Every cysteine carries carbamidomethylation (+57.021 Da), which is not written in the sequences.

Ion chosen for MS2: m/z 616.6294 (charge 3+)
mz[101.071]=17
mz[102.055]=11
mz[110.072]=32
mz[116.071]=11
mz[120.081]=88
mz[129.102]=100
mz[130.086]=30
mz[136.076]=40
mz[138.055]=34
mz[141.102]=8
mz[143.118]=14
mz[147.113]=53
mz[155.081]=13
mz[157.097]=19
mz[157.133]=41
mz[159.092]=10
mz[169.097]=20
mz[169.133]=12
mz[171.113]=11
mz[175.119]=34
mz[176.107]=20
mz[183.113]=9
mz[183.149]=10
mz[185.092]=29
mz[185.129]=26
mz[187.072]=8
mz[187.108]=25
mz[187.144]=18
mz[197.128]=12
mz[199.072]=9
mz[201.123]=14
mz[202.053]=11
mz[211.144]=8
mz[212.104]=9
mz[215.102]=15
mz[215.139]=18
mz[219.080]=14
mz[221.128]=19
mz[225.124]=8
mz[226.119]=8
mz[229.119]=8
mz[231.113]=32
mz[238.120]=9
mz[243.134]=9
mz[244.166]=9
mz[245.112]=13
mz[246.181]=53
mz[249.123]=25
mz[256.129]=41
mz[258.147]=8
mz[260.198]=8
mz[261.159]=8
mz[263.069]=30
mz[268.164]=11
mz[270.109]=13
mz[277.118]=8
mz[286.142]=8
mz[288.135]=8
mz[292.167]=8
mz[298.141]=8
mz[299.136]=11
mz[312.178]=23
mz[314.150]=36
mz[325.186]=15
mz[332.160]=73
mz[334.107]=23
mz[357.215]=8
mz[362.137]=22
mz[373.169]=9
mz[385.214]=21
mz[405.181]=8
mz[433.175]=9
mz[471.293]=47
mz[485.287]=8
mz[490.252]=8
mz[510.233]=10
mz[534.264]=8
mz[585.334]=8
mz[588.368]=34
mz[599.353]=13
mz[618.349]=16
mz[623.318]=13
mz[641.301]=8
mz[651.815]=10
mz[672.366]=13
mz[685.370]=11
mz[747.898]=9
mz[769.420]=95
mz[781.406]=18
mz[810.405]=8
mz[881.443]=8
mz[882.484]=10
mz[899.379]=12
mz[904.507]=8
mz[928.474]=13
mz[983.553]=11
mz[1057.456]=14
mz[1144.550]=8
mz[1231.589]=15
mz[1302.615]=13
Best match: IAM(+15.99)DVASSEFYKEDVK, near certain
Monoisotopic mass: 1846.8659 Da | Bonds covered: 11 of 15 | Taxon: Neurospora crassa | Order taken from the database: I1-A2, D4-V5, S8-E9, E13-D14
Annotation: 102.055 [Imm-E], 120.081 [Imm-F], 129.102 [y(1)-H2O], 130.086 [y(1)-NH3], 136.076 [Imm-Y], 147.113 [y(1)], 157.133 [a(2)], 185.129 [b(2)], 246.181 [y(2)], 258.147 [internal VAS], 268.164 [b(3)-CH4SO], 286.142 [internal DVA], 314.150 [b(3)-H2O], 332.160 [b(3)], 334.107 [internal AM(+15.99)D], 362.137 [internal M(+15.99)DV], 373.169 [internal KED], 433.175 [internal AM(+15.99)DV], 490.252 [y(4)], 618.349 [y(5)], 651.815 [y(11)^2], 781.406 [y(6)], 928.474 [y(7)], 1144.550 [y(9)], 1231.589 [y(10)], 1302.615 [y(11)]

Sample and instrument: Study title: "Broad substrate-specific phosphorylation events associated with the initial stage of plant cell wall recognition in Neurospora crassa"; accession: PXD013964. Origin (species): Neurospora crassa. The sample: strain: FGSC 2489; genotype: wild type; medium: Vogel's salts, pre-grown on 2% sucrose; treatment: glucomannodextrins; dose: 2 mM; time: 2 minute. Cleaved with trypsin. Data acquired on Q Exactive.